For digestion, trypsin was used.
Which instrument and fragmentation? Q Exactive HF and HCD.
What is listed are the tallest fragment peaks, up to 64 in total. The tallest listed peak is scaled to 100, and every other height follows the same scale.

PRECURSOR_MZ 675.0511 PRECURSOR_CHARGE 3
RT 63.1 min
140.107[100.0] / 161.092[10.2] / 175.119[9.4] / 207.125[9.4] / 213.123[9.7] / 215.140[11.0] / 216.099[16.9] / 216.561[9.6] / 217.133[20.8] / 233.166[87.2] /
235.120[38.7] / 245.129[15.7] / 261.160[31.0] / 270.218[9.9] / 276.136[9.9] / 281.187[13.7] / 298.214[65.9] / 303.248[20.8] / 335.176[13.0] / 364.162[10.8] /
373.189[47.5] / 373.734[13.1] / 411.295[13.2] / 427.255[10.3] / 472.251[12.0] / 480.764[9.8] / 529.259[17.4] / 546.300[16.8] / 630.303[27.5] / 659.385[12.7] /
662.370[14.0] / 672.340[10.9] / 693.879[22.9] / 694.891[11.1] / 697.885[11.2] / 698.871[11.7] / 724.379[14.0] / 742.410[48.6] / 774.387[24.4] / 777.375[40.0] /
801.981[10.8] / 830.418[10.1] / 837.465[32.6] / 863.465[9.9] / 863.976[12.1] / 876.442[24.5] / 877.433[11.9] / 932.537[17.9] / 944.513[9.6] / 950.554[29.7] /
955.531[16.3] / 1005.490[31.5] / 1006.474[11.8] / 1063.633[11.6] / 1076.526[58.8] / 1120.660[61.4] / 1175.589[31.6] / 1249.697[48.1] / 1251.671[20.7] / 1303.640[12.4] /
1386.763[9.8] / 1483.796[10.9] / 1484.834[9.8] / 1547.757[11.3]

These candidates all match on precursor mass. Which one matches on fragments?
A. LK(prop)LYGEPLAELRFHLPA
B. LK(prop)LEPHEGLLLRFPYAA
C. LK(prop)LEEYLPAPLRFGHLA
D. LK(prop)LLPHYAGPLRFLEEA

B (LK(prop)LEPHEGLLLRFPYAA). Matches (b and y ions) = 5 for A, 17 for B, 7 for C and 4 for D.

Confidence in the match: probable
Annotation: 298.214 -> b2 | 1120.660 -> y10 | 742.410 -> y13 2+ | 1249.697 -> y11 | 837.465 -> y7 | 950.554 -> y8 | 693.879 -> y12 2+ | 955.531 -> y16 2+ | 724.379 -> y6 | 281.187 -> b2-NH3 | 411.295 -> b3 | 472.251 -> b8-NH3 2+ | 1063.633 -> y9 | 1483.796 -> y13 | 364.162 -> int(EPH) | 801.981 -> b13 2+ | 427.255 -> int(K(prop)LE) | 161.092 -> y2 | 270.218 -> a2 | 863.465 -> y15 2+ | 480.764 -> b8 2+ | 1386.763 -> y12